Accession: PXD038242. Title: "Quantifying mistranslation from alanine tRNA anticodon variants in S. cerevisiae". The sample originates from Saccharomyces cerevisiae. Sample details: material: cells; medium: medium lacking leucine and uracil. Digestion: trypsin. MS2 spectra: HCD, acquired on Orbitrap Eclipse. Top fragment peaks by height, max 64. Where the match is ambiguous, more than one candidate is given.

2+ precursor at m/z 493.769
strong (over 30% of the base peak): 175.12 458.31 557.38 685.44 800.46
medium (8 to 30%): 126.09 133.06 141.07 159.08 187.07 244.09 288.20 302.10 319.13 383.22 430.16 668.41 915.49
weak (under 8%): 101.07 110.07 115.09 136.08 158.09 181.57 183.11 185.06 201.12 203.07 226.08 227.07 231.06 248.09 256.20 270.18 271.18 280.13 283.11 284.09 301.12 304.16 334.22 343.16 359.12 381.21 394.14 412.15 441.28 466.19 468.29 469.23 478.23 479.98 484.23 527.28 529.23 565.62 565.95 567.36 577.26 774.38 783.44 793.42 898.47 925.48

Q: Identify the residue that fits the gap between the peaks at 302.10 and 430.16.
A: The spacing of 128.06 matches glutamine (Q), whose residue mass is 128.06.

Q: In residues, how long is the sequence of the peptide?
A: Residues: 8.

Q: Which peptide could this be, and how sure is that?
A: ADDQVK(ac)IR
P(correct): 99%

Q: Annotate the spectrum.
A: 458.31 [y3], 557.38 [y4], 800.46 [y6], 685.44 [y5], 175.12 [y1], 187.07 [b2], 288.20 [y2], 668.41 [y5-NH3], 159.08 [a2], 244.09 [DQ internal], 126.09 [imm(K(ac)-NH3)], 915.49 [y7], 302.10 [b3], 430.16 [b4], 783.44 [y6-NH3], 359.12 [DDQ internal], 231.06 [DD internal], 441.28 [y3-NH3], 270.18 [VK(ac) internal], 158.09 [y1-NH3], 284.09 [b3-H2O], 203.07 [DD-CO internal], 271.18 [y2-NH3], 412.15 [b4-H2O], 101.07 [imm(Q)], 898.47 [y7-NH3], 529.23 [b5], 343.16 [DQV internal]

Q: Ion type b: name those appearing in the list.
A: b2, b3, b4 and b5.

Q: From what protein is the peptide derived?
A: L-2-aminoadipate reductase (LYS2, P07702), residues 698 to 705.

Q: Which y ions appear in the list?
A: y1, y2, y3, y4, y5, y6 and y7.